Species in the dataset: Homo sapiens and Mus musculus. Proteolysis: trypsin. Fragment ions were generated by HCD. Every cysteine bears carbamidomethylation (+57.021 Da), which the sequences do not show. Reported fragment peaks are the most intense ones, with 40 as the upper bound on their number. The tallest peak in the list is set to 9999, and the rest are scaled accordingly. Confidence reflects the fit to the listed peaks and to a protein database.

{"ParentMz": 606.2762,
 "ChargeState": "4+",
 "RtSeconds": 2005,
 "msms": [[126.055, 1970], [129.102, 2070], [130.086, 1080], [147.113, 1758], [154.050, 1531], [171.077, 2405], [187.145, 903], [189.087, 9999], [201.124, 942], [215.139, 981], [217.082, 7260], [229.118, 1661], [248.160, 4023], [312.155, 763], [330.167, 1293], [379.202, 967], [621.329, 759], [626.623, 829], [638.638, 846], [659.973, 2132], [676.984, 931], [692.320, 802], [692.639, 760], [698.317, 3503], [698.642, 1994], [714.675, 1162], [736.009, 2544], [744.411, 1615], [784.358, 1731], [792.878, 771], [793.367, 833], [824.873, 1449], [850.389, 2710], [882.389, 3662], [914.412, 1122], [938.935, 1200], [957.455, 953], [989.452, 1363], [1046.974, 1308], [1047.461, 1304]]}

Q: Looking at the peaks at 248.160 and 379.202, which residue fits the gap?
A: The gap equals 131.042 and corresponds to methionine (M), which has a residue mass of 131.040.

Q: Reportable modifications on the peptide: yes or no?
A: Yes, modified as follows: oxidation on M12.

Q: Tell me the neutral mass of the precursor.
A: From (m/z − 1.00728) × 4 we get 2421.076 Da.

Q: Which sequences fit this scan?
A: SELDTIDSQHRM(ox)QEDIEMTK
Confidence: confident
Could also be: -

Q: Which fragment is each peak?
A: 189.087 (a(2)), 217.082 (b(2)), 248.160 (y(2)), 882.389 (y(14)²⁺), 698.317 (y(17)³⁺), 850.389 (y(14)-CH4SO²⁺), 736.009 (y(18)³⁺), 659.973 (y(16)³⁺), 129.102 (y(1)-H2O), 147.113 (y(1)), 229.118 (int(LD)), 824.873 (y(13)²⁺), 989.452 (b(9)), 1046.974 (y(17)²⁺), 330.167 (b(3)), 938.935 (y(15)²⁺), 130.086 (y(1)-NH3), 215.139 (int(TI)), 379.202 (y(3)), 201.124 (int(LD-CO)), 187.145 (int(TI-CO)), 792.878 (y(13)-CH4SO²⁺), 312.155 (b(3)-H2O), 621.329 (y(5))